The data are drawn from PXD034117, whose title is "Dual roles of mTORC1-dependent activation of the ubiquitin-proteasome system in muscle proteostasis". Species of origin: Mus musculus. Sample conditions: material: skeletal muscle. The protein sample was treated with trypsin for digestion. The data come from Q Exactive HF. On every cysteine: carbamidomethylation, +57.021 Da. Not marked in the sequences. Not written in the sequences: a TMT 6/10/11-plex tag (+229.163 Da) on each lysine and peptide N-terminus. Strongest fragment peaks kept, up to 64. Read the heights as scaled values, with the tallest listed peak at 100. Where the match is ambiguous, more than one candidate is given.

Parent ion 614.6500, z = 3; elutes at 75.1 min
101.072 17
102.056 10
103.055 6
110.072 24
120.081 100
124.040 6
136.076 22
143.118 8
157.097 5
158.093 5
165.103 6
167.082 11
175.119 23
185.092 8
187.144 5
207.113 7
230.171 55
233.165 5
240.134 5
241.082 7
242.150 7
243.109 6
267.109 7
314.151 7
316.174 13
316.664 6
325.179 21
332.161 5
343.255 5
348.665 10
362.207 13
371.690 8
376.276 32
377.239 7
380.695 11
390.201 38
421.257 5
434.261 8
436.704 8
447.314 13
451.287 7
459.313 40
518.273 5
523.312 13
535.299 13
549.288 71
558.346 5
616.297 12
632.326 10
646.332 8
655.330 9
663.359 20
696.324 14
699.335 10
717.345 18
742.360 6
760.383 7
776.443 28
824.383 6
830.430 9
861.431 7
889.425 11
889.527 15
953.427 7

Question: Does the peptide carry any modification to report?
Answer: Yes, it is modified: oxidation on M4.

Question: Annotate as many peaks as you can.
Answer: y1 175.119 | y3 421.257 | y4 535.299 | y5 663.359 | y6 776.443 | y7 889.527 | b1 377.239 | b2 434.261 | b3 549.288 | b4 696.324 | b5 824.383 | b6 953.427 | y1-17 158.093 | y4-17 518.273 | y5-17 646.332 | b4-64 632.326 | b5-64 760.383 | b6-64 889.425 | imm Q 101.072 | imm E 102.056 | imm F 120.081 | whole tag 230.171

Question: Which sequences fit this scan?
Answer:
1. FGDM(ox)QEIIQNFVR: 90%

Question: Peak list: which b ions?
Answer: b1, b2, b3, b4, b5 and b6.